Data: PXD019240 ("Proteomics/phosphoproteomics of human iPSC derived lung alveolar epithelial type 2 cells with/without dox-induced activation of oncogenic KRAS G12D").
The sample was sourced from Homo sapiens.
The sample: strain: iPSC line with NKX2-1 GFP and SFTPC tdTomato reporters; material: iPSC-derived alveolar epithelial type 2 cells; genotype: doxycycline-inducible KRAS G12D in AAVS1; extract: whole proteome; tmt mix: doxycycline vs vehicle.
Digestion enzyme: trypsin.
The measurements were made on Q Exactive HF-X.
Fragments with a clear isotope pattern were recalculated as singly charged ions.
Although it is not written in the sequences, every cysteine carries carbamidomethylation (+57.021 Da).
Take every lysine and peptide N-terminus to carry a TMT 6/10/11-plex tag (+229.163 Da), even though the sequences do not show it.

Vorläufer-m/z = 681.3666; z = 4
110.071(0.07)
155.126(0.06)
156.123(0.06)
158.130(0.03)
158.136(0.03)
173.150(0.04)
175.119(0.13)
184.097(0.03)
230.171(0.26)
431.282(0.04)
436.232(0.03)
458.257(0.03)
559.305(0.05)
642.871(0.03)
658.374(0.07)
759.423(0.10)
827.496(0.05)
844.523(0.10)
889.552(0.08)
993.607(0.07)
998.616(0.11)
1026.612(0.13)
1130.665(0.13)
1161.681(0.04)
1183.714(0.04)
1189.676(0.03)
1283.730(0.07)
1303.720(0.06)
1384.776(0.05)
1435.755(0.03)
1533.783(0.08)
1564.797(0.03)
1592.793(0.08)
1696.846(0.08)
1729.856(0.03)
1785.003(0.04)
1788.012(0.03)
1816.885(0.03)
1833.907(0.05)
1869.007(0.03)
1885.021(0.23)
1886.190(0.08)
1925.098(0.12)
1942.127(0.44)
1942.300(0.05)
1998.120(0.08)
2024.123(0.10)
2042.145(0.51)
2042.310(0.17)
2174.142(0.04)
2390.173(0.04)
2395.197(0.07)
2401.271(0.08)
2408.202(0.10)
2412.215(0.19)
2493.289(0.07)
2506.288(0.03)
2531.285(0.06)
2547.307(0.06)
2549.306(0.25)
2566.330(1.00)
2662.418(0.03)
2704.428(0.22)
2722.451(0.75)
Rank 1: SSKQHYNCEHSKINFR
Reliability: 99%
Theoretical neutral mass: 2721.4378 Da | Intensity explained: 33% | Bonds covered: 11 of 15 | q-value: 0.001 | Precursor neutral mass: 2721.437 Da | Residues the ladder does not order: S1-Q4, C8-E9
Peak annotations: 2722.451 [parent] | 230.171 [cleaved tag] | 1026.612 [b5] | 1130.665 [y7] | 175.119 [y1] | 998.616 [a5] | 1696.846 [y11] | 2401.271 [b14] | 1592.793 [b9] | 1533.783 [y10] | 889.552 [b4] | 110.071 [imm. H] | 993.607 [y6] | 1303.720 [b7] | 1833.907 [y12] | 1161.681 [a6] | 2174.142 [b12] | 1189.676 [b6] | 1564.797 [a9] | 1729.856 [b10] | 436.232 [y3] | 1816.885 [b11]